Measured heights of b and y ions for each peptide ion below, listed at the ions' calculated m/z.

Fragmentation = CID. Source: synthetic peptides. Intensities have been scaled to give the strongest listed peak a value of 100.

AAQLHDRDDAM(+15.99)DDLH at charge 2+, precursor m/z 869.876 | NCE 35
269.161 15 y2
271.140 2 b3
384.188 20 y3
384.224 20 b4
396.709 1 b7++
474.174 1 y8++
499.215 6 y4
511.736 1 b9++
521.283 6 b5
547.255 2 b10++
609.738 1 y10++
620.772 4 b11++
636.310 33 b6
646.250 8 y5
678.268 8 y11++
678.286 8 b12++
717.287 42 y6
734.810 12 y12++
735.799 100 b13++
792.341 98 b14++
792.411 98 b7
798.839 5 y13++
832.314 23 y7
834.358 4 y14++
907.438 36 b8
947.341 5 y8
1022.465 74 b9
1093.502 16 b10
1103.442 30 y9
1218.469 9 y10
1240.537 7 b11
1355.528 40 y11
1355.564 40 b12
1468.612 1 y12
1470.591 61 b13
1583.675 70 b14

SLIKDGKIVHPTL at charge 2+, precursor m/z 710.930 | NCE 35
201.123 1 b2
233.150 3 y2
314.207 2 b3
330.202 40 y3
340.211 1 y6++
371.727 1 b7++
404.258 1 y7++
428.269 2 b8++
442.302 3 b4
467.261 16 y4
490.282 1 y9++
546.332 18 b10++
554.330 21 y10++
557.329 11 b5
566.330 4 y5
594.859 19 b11++
614.351 5 b6
645.382 71 b12++
667.414 8 y12++
679.414 28 y6
742.446 7 b7
807.509 5 y7
855.530 9 b8
864.530 17 y8
954.598 33 b9
979.557 38 y9
1091.657 100 b10
1107.652 14 y10
1188.710 1 b11
1220.736 21 y11
1289.758 1 b12

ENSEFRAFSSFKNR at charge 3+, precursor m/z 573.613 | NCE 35
175.119 2 y1
209.132 1 y3++
244.093 2 b2
282.666 5 y4++
289.162 6 y2
326.182 9 y5++
331.125 1 b3
369.698 11 y6++
382.172 1 b6++
417.257 14 y3
443.233 6 y7++
460.167 1 b4
478.751 4 y8++
491.225 1 b8++
534.741 2 b9++
556.802 13 y9++
564.325 9 y4
578.257 1 b10++
607.236 1 b5
630.336 23 y10++
651.357 15 y5
694.857 18 y11++
715.839 1 b12++
738.373 100 y12++
738.389 100 y6
763.337 2 b6
772.860 4 b13++
795.395 9 y13++
834.374 2 b7
885.458 4 y7
956.495 1 y8
981.442 3 b8
1068.474 1 b9
1155.506 1 b10
1302.575 1 b11

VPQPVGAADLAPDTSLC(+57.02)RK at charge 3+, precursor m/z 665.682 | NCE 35
197.128 1 b2
232.126 1 y3++
288.668 1 y4++
303.214 1 y2
325.187 3 b3
332.184 1 y5++
382.708 5 y6++
422.240 1 b4
440.221 1 y7++
463.245 1 y3
488.748 16 y8++
521.308 2 b5
524.266 3 y9++
576.329 1 y4
578.330 8 b6
580.808 5 y10++
638.322 5 y11++
649.367 3 b7
673.840 9 y12++
709.359 3 y13++
720.404 1 b8
737.870 6 y14++
764.408 3 y6
787.404 4 y15++
835.930 100 y16++
879.435 1 y7
899.959 9 y17++
924.967 1 b18++
948.486 5 y18++
948.515 5 b10
976.488 9 y8
1019.552 4 b11
1047.525 1 y9
1116.605 1 b12
1160.609 1 y10
1231.632 1 b13
1275.636 1 y11
1332.679 1 b14
1346.673 1 y12
1419.711 1 b15

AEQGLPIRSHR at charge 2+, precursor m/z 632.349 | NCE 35
201.087 2 b2
312.178 3 y2
329.146 1 b3
383.228 4 y6++
386.167 6 b4
399.210 7 y3
433.248 1 b8++
439.770 2 y7++
468.280 4 y8++
499.251 4 b5
532.310 100 y9++
545.294 3 b10++
555.311 2 y4
596.304 3 b6
596.831 4 y10++
668.395 1 y5
709.388 1 b7
765.448 8 y6
865.489 6 b8
878.532 1 y7
935.553 2 y8
952.521 4 b9
1063.612 2 y9
1089.580 50 b10

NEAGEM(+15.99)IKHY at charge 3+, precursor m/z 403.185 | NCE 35
182.081 18 y1
224.121 1 y3++
244.093 21 b2
315.130 9 b3
319.140 1 y2
354.181 7 y5++
372.151 7 b4
418.702 5 y6++
445.208 2 b8++
447.213 100 y7++
447.235 100 y3
482.731 99 y8++
501.194 1 b5
513.737 24 b9++
547.253 14 y9++
560.319 3 y4
648.229 4 b6
707.354 5 y5
761.313 1 b7
893.419 1 y7

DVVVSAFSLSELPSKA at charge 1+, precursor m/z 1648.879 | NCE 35
500.271 9 b5
515.319 54 y5
571.309 30 b6
644.361 34 y6
718.377 84 b7
731.393 100 y7
805.409 59 b8
844.477 44 y8
918.493 59 b9
931.509 87 y9
1005.525 22 b10
1078.578 40 y10
1134.568 10 b11
1149.615 97 y11
1236.647 50 y12
1247.652 42 b12
1335.715 17 y13
1344.705 8 b13
1431.737 9 b14
1434.784 11 y14
1533.852 11 y15
1559.832 6 b15

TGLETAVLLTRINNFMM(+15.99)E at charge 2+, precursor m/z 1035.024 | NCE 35
295.096 9 y2
401.203 3 b4
426.136 21 y3
502.251 4 b5
573.205 23 y4
573.288 23 b6
578.340 3 b11++
586.265 6 y9++
672.356 11 b7
687.248 19 y5
699.349 8 y11++
748.925 15 b14++
784.402 11 y13++
785.440 18 b8
801.291 47 y6
822.459 17 b15++
834.926 8 y14++
887.980 30 b16++
898.524 33 b9
899.447 29 y15++
914.375 39 y7
961.497 54 b17++
984.500 13 y17++
999.572 37 b10
1070.476 26 y8
1155.673 58 b11
1171.523 53 y9
1268.757 100 b12
1284.608 22 y10
1382.800 45 b13
1397.692 17 y11
1496.760 54 y12
1496.843 54 b14
1567.797 3 y13
1643.911 38 b15
1668.845 1 y14
1774.952 19 b16
1797.887 1 y15
1921.987 1 b17
1967.993 1 y17

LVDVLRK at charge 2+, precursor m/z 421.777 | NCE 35
147.113 2 y1
213.160 17 b2
258.187 2 y4++
303.214 3 y2
315.700 18 y5++
328.187 12 b3
348.724 1 b6++
365.235 19 y6++
416.298 8 y3
427.255 1 b4
515.366 15 y4
540.339 1 b5
630.393 100 y5
696.440 7 b6
729.462 5 y6

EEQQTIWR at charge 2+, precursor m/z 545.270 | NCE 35
175.119 9 y1
259.092 2 b2
352.198 1 y5++
361.198 100 y2
387.151 2 b3
416.227 12 y6++
474.282 24 y3
480.749 1 y7++
515.210 2 b4
575.330 33 y4
616.257 2 b5
703.389 15 y5
729.341 5 b6
831.447 9 y6
915.421 3 b7

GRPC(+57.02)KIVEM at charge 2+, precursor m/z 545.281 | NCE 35
214.130 17 b2
236.110 1 b4++
279.101 16 y2
300.158 1 b5++
310.178 2 y5++
311.183 2 b3
356.700 11 b6++
378.169 7 y3
390.193 1 y6++
406.234 36 b7++
438.720 6 y7++
470.755 72 b8++
471.213 78 b4
491.253 6 y4
516.770 10 y8++
599.308 28 b5
619.348 46 y5
712.392 51 b6
779.379 2 y6
811.461 100 b7
876.432 18 y7
940.503 5 b8

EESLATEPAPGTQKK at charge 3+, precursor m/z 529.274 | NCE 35
202.137 2 y3++
252.661 1 y4++
259.092 6 b2
275.208 1 y2
281.171 1 y5++
346.124 1 b3
365.216 2 y7++
403.266 1 y3
459.209 2 b4
478.264 39 y9++
504.314 1 y4
528.788 1 y10++
530.246 1 b5
561.336 1 y5
620.848 23 y12++
631.293 2 b6
658.388 40 y6
664.364 100 y13++
720.354 1 b14++
728.886 1 y14++
729.425 4 y7
760.336 1 b7
826.478 51 y8
857.389 1 b8
928.426 1 b9
955.521 1 y9
1183.548 1 b12
1240.690 1 y12